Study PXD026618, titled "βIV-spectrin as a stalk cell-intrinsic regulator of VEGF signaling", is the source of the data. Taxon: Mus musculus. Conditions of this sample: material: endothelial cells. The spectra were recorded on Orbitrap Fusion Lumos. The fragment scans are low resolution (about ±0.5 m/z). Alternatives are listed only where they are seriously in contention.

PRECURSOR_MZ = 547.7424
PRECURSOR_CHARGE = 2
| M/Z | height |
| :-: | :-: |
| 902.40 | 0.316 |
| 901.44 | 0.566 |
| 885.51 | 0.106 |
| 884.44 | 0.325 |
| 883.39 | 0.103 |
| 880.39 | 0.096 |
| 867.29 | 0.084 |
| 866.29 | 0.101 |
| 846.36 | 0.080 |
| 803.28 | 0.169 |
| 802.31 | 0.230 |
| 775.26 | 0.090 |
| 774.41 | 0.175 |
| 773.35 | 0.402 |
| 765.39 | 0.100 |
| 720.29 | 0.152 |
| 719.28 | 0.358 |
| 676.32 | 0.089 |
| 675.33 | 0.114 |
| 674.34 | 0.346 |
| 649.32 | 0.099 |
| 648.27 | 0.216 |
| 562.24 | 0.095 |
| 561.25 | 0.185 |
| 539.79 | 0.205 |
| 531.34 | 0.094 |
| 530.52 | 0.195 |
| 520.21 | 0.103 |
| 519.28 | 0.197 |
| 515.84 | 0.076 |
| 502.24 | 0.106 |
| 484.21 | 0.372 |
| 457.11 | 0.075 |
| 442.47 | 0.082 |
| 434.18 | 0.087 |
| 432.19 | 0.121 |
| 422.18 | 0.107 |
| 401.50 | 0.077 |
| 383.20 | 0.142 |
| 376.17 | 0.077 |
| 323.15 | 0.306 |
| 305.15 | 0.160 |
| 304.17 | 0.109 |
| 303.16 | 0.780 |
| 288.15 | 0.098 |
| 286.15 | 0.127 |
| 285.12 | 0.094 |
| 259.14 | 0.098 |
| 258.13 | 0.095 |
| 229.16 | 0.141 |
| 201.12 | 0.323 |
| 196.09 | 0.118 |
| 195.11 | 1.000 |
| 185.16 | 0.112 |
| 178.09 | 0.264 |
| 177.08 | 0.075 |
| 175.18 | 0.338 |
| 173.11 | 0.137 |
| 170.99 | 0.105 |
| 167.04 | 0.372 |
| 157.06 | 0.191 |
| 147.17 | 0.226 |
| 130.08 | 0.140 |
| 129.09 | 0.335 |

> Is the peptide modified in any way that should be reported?
Yes, it has oxidation on M3.

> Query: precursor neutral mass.
It comes to 1093.470 Da, via (m/z − 1.00728) × 2.

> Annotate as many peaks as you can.
y1: 175.18
y2: 303.16
y4: 519.28
y5: 648.27
y6: 719.28
y7: 866.29
b2: 229.16
b3: 376.17
y1-H2O: 157.06
y2-H2O: 285.12
y2-NH3: 286.15
y4-NH3: 502.24
a2: 201.12
y5 iso1: 649.32
y6 iso1: 720.29

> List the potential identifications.
VEM(ox)AETDQR
How sure: 0.99